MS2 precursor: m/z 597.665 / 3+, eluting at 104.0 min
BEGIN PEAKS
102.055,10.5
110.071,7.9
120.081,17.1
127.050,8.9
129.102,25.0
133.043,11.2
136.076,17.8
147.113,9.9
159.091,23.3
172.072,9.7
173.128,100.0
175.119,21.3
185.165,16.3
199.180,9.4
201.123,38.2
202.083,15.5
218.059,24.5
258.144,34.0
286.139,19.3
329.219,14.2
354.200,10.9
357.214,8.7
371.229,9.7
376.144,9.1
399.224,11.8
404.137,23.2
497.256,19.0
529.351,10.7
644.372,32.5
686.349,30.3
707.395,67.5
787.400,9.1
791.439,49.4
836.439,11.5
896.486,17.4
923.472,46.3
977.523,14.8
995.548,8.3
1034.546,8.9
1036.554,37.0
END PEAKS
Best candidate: SLGVIDGIISEPLGGAHR
Confidence in the match: confident
PTMs: none | Calculated mass: 1789.9686 Da | Intensity explained: 54% | Bond coverage: 9 of 17 | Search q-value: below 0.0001
What each peak is:
BEGIN PEAKS
102.055,10.5 (Imm-E)
110.071,7.9 (Imm-H)
120.081,17.1 (?)
127.050,8.9 (?)
129.102,25.0 (?)
133.043,11.2 (?)
136.076,17.8 (?)
147.113,9.9 (?)
159.091,23.3 (?)
172.072,9.7 (?)
173.128,100.0 (a2)
175.119,21.3 (y1)
185.165,16.3 (?)
199.180,9.4 (?)
201.123,38.2 (b2)
202.083,15.5 (?)
218.059,24.5 (?)
258.144,34.0 (b3)
286.139,19.3 (int IDG)
329.219,14.2 (a4)
354.200,10.9 (y7^2)
357.214,8.7 (b4)
371.229,9.7 (int GIIS)
376.144,9.1 (?)
399.224,11.8 (int IDGI)
404.137,23.2 (?)
497.256,19.0 (y5)
529.351,10.7 (?)
644.372,32.5 (?)
686.349,30.3 (?)
707.395,67.5 (y7)
787.400,9.1 (?)
791.439,49.4 (?)
836.439,11.5 (y8)
896.486,17.4 (?)
923.472,46.3 (y9)
977.523,14.8 (?)
995.548,8.3 (?)
1034.546,8.9 (?)
1036.554,37.0 (y10)
END PEAKS
Apparently also in the isolation window: C[Carbamidomethyl]GWFDAALVR [z=2] - 218.059 is b2, 404.137 is b3, 644.372 is y6, 791.439 is y7, 977.523 is y8, 1034.546 is y9

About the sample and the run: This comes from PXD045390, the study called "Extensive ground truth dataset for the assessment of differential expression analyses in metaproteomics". Enzyme used for proteolysis: trypsin. MS2 spectra: HCD, acquired on Orbitrap Exploris 480.